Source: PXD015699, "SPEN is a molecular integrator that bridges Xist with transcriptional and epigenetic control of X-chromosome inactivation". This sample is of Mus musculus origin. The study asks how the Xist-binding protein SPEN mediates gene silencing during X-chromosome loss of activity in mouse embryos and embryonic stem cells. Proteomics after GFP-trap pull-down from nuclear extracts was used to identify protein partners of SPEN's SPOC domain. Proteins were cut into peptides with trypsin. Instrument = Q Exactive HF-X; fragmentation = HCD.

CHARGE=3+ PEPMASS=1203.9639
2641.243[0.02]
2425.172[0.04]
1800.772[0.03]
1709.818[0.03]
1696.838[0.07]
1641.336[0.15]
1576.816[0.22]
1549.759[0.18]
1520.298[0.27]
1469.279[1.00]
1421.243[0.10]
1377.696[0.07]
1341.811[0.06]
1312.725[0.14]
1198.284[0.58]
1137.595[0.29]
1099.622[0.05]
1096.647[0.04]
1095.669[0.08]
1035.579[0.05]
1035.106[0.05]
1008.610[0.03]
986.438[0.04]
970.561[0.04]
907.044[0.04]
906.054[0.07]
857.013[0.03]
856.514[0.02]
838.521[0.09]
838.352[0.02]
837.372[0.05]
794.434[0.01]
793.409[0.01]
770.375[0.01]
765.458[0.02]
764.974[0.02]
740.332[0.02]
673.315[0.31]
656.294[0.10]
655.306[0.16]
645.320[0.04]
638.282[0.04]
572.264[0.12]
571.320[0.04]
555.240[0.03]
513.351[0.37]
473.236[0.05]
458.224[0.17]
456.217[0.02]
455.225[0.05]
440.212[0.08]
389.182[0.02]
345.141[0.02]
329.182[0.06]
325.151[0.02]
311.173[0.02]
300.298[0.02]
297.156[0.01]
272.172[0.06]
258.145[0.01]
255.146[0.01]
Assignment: AEKENTPSEANLQEEEVRTLFVSGLPLDIKPR 0.99
Error: +0.4 ppm
Bonds covered: 17 of 31
Protein: RNA-binding protein with multiple splicing (Rbpms, Q9WVB0)
Protein's organism: Mus musculus
Assignments: y2 at 272.17; y4 at 513.35; y7 at 838.52; y9 at 1008.61; y10 at 1095.67; y12 at 1341.81; y15²⁺ at 856.51; y16²⁺ at 906.05; y17²⁺ at 970.56; y18²⁺ at 1035.11; y19²⁺ at 1099.62; y23²⁺ at 1312.73; y26²⁺ at 1469.28; y28²⁺ at 1576.82; y29²⁺ at 1641.34; b3 at 329.18; b4 at 458.22; b5 at 572.26; b6 at 673.32; b7 at 770.38; b9 at 986.44; y2-NH3 at 255.15; b3-H2O at 311.17; b4-H2O at 440.21; b5-NH3 at 555.24; b6-H2O at 655.31; b6-NH3 at 656.29; b24-H2O at 2641.24; b25-H2O²⁺ at 1377.70; a6 at 645.32; precursor-NH3³⁺ at 1198.28; EK internal at 258.15; ENT internal at 345.14; KENT internal at 473.24; y15²⁺ iso1 at 857.01